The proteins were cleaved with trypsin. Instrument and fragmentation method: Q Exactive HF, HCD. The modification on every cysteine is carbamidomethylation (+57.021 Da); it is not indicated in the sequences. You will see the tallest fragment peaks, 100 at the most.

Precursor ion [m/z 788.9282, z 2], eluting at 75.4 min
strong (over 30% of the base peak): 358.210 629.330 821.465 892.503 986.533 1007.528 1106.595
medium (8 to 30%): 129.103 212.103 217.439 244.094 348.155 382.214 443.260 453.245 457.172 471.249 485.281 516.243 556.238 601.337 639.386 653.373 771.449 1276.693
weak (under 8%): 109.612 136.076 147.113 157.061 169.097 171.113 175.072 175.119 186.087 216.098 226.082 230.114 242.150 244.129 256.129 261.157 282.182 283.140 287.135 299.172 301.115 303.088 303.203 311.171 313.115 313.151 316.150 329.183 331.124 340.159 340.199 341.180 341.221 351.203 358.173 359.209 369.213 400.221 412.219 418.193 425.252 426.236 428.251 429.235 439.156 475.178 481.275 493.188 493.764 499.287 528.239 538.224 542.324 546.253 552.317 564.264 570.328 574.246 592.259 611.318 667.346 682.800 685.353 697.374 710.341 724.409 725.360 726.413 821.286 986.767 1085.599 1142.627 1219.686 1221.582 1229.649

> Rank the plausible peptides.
{"AASAGLVDAPAPAPAAAR": "almost certain"}

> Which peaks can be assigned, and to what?
175.119 is y(1) | 212.103 is b(3)-H2O | 216.098 is internal SAG | 230.114 is b(3) | 242.150 is internal AGL | 283.140 is b(4)-H2O | 287.135 is internal ASAG | 311.171 is internal APAA | 329.183 is internal SAGL | 340.159 is b(5)-H2O | 341.221 is internal AGLV | 358.173 is b(5) | 453.245 is b(6)-H2O | 485.281 is y(5) | 552.317 is b(7)-H2O | 570.328 is b(7) | 601.337 is y(13)-H2O++ | 653.373 is y(7) | 667.346 is b(8)-H2O | 685.353 is b(8) | 724.409 is y(8) | 821.465 is y(9) | 892.503 is y(10) | 1007.528 is y(11) | 1106.595 is y(12) | 1219.686 is y(13) | 1276.693 is y(14)

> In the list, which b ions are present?
b3, b5, b7 and b8.

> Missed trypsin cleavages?
Missed cleavages: none.